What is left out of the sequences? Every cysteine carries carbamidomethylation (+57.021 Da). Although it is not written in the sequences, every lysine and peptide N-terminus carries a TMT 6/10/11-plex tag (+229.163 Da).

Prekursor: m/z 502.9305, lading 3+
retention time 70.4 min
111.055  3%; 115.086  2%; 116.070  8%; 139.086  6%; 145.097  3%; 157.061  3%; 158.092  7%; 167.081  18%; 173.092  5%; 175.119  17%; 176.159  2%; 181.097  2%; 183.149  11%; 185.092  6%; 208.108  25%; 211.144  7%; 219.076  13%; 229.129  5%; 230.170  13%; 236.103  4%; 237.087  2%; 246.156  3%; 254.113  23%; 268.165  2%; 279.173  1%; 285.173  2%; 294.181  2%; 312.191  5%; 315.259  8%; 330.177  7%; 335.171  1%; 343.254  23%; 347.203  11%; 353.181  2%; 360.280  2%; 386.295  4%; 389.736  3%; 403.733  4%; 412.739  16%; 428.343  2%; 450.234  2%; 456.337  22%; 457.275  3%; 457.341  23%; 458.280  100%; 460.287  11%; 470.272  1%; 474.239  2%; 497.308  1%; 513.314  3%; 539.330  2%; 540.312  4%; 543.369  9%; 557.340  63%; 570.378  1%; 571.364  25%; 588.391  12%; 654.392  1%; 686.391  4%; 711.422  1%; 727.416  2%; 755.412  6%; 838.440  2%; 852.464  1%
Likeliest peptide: LDIDS(ph)PPITAR - confident, 99%
Elemental formula: C60[13C]4H109N15[15N]O23P | Calculated monoisotopic mass: 1505.7694 Da | Precursor error: +0.2 ppm | Matched intensity: 61% | Measured neutral mass: 1505.770 Da | Residues the ladder does not order: none
Peak assignments:
175.119,y1 +R
246.156,y2 +A
347.203,y3 +T
460.287,y4 +I
557.340,y5 +P
279.173,y5^2+
654.392,y6 +P
343.254,b1 +L
458.280,b2 +D
571.364,b3 +I
686.391,b4 +D
158.092,y1-NH3
229.129,y2-NH3
330.177,y3-NH3
539.330,y5-H2O
540.312,y5-NH3
838.440,y8-H3PO4
755.412,b5-H3PO4
852.464,b6-H3PO4
315.259,a1
543.369,a3
470.272,parent-H3PO4^3+
145.097,int(TA-CO)
173.092,int(TA)
183.149,int(PI-CO)
211.144,int(PI)
294.181,int(PIT-H2O)
312.191,int(PIT)
230.170,intact tag

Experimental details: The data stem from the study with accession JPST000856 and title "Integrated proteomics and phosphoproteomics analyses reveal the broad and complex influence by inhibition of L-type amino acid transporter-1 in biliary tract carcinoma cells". Sample origin: Homo sapiens. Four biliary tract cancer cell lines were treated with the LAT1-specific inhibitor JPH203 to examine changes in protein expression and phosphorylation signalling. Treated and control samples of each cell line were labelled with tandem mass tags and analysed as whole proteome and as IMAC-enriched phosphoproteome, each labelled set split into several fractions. Proteins were proteolysed with trypsin. Mass spectrometer: Q Exactive.